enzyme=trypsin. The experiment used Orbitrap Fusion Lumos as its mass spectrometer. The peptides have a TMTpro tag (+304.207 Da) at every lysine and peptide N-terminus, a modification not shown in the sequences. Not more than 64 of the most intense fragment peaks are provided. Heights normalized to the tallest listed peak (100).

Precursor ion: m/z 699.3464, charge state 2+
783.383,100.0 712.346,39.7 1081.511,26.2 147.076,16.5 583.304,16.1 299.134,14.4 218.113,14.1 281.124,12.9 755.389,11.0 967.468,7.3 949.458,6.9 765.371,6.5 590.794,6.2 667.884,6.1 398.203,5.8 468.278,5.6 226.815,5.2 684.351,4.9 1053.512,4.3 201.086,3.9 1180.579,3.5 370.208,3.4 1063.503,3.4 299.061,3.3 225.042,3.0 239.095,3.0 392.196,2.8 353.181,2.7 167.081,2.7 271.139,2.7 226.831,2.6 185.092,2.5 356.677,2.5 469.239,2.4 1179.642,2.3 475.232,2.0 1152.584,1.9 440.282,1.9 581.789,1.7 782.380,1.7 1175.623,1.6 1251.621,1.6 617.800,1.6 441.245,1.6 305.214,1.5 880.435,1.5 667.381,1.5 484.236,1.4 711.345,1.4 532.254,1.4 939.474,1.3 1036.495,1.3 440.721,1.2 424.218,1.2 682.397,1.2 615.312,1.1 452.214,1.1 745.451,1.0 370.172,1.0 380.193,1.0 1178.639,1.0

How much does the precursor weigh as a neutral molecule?
1396.678 Da; that is (m/z − 1.00728) times 2.

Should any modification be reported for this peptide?
Modifications to report: none.

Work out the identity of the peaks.
* 147.076 = y1
* 218.113 = y2
* 615.312 = y6
* 468.278 = b1
* 583.304 = b2
* 712.346 = b3
* 783.383 = b4
* 880.435 = b5
* 967.468 = b6
* 1081.511 = b7
* 1180.579 = b8
* 1251.621 = b9
* 201.086 = y2-NH3
* 765.371 = b4-H2O
* 949.458 = b6-H2O
* 1063.503 = b7-H2O
* 440.282 = a1
* 684.351 = a3
* 755.389 = a4
* 939.474 = a6
* 1053.512 = a7
* 1152.584 = a8
* 167.081 = int(PS-H2O)
* 185.092 = int(PS)
* 281.124 = int(PSN-H2O)
* 299.134 = int(PSN)
* 370.172 = int(APSN)
* 398.203 = int(PSNV)
* 469.239 = int(PSNVA)
* 305.214 = tag ion

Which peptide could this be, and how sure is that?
{"YDEAPSNVAQ": "firm, 99%"}

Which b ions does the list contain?
b1, b2, b3, b4, b5, b6, b7, b8 and b9.

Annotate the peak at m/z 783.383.
The peak at m/z 783.383 is assigned to b4, which represents the first 4 residues (YDEA), charge 1+.

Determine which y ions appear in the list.
y1, y2 and y6.

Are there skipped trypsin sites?
None present.